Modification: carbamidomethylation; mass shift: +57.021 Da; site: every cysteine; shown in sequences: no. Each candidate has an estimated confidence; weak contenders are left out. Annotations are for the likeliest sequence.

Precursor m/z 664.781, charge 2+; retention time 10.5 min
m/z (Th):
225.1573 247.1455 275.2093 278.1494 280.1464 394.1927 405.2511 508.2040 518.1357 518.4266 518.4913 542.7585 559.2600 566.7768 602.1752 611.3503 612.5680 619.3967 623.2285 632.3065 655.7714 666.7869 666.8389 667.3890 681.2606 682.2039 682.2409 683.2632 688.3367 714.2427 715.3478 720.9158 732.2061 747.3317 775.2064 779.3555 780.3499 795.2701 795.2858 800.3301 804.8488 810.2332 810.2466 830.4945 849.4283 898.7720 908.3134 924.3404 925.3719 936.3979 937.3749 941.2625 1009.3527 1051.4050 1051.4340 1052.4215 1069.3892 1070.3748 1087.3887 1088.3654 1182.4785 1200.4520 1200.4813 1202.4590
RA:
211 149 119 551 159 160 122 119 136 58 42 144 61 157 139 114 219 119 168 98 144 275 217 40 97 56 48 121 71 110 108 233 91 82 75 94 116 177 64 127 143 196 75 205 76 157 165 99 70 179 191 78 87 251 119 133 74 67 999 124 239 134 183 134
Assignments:
278.15: y2 +MK
508.20: y4 +DD
623.23: y5 +D
795.29: y7 +DG
924.34: y8 +E
1087.39: y9 +Y
1200.48: y10 +I
405.25: b3 +KIY
936.40: b8
1051.43: b9 +D
1182.48: b10 +M
1069.39: y9-H2O
1070.37: y9-NH3
225.16: b2-NH3
688.34: b6-H2O
655.77: p-H2O++
Candidate peptides:
* KIYEDGDDDMK, 99%
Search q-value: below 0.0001 | Protein: Calcyclin-binding protein (CACYBP, Q9HB71) | Organism: Homo sapiens

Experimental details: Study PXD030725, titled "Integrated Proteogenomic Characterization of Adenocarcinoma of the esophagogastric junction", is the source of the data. Origin (species): Homo sapiens. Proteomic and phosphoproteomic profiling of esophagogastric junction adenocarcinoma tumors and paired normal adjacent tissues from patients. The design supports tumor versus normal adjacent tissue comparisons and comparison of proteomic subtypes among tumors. Sample details: material: esophagogastric junction tissue. Enzyme: trypsin. These spectra were measured on autoflex.